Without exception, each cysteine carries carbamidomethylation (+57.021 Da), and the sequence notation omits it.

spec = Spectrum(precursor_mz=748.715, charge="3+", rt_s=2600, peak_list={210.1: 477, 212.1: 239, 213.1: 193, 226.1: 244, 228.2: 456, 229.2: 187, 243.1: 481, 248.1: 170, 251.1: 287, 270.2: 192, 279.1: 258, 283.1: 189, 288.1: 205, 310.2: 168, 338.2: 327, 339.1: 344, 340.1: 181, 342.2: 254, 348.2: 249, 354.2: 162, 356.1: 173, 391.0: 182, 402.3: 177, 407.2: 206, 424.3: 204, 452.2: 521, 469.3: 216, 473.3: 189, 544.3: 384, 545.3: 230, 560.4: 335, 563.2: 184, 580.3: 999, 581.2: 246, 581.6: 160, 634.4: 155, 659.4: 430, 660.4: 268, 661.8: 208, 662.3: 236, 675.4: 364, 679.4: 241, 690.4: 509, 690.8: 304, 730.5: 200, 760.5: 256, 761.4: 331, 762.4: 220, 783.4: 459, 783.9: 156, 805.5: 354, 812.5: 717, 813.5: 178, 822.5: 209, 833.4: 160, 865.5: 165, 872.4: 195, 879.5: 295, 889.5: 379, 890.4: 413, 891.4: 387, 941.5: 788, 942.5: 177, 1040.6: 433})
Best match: [-17.0265]-QLLNQVWGPNAVEHSHYLR, probability 0.99
Modifications: cyclisation to pyroglutamate on the N-terminus
Elemental formula: C102H150N30O28
Explained intensity: 37%
Backbone bonds with an ion: 12 of 18
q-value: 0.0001
Fragment matches: 226.1 y(3) 2+, 288.1 y(2), 310.2 a(3), 338.2 b(3), 452.2 b(4), 580.3 b(5), 581.2 b(5) isotope, 661.8 y(11) 2+, 675.4 y(5), 679.4 b(6), 690.4 y(12) 2+, 783.4 y(13) 2+, 812.5 y(6), 813.5 y(6) isotope, 865.5 b(7), 941.5 y(7), 942.5 y(7) isotope, 1040.6 y(8)

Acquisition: enzyme=trypsin. Acquired with HCD fragmentation. Low-resolution MS/MS; allow 0.5 m/z on fragment masses.